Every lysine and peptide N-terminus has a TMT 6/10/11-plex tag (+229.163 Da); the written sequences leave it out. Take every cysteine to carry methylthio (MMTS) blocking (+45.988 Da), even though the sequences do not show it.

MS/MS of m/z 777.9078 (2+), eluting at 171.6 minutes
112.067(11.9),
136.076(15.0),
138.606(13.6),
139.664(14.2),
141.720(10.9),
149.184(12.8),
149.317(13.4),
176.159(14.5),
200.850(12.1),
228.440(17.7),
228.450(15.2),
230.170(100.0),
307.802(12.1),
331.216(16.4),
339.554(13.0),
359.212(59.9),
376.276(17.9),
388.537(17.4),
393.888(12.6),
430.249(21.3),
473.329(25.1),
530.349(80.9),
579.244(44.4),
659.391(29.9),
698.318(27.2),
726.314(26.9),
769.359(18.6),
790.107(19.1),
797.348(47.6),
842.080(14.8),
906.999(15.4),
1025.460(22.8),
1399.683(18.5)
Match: EACFAVEGPK
Confidence in the match: high
Modified residues: only the fixed ones | Elemental formula: C63[13C]8H113N13[15N]2O19S2 | Theoretical neutral mass: 1553.7988 Da | Explained intensity: 66% | Bonds covered: 9 of 9 | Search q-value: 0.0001 | Order taken from the database: none
Labelled peaks: cleaved tag (230.170); a1 (331.216); b1 (359.212); y1 (376.276); b2 (430.249); y2 (473.329); y3 (530.349); b3 (579.244); y4 (659.391); a4 (698.318); b4 (726.314); a5 (769.359); b5 (797.348); b7 (1025.460)

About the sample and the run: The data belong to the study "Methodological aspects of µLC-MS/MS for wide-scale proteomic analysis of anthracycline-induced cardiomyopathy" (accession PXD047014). The sample was obtained from Oryctolagus cuniculus. The sample was digested using trypsin. Instrument = Q Exactive; fragmentation = HCD.